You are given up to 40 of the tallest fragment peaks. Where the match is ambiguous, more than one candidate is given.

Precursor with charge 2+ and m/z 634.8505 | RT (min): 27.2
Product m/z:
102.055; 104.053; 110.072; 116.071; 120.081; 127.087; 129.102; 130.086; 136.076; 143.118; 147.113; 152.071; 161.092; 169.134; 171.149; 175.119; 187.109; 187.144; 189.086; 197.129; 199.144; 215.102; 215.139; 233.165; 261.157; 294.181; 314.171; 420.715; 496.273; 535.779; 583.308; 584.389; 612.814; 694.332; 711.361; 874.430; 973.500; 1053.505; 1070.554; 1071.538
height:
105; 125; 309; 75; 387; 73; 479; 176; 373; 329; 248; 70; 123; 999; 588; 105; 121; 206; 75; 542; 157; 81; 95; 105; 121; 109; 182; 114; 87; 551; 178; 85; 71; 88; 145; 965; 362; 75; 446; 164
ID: VVPVYQSTTFK (confident, 99%)
PTMs: none
Molecular formula: C60H93N13O17
Calculated monoisotopic mass: 1267.6812 Da
Precursor error: +4.1 ppm
Explained intensity: 72%
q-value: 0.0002
From protein: O-acetylhomoserine aminocarboxypropyltransferase/cysteine synthase (ANACAC_00291, B0M9R8)
Taxon: Anaerostipes caccae
Precursor neutral mass: 1267.686 Da
Order taken from the database: none
Marked peaks: imm. F (120.081) | y1-H2O+ (129.102) | y1-NH3+ (130.086) | imm. Y (136.076) | y1+ (147.113) | int ST-CO (161.092) | int VP-CO (169.134) | a2+ (171.149) | int ST (189.086) | int VP (197.129) | b2+ (199.144) | y2+ (294.181) | y4+ (496.273) | y9++ (535.779) | y5+ (583.308) | y6+ (711.361) | y7+ (874.430) | y8+ (973.500) | y9+ (1070.554)

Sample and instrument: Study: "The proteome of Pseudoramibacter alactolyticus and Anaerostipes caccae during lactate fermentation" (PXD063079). Species listed for the study: Anaerostipes caccae and Pseudoramibacter alactolyticus. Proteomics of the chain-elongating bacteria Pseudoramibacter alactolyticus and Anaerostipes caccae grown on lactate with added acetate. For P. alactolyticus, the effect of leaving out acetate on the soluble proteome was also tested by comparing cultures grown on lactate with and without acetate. Conditions of this sample: material: cells; time: mid-exponential phase. Protein digestion was performed with trypsin. Run on Q Exactive, fragmented with HCD.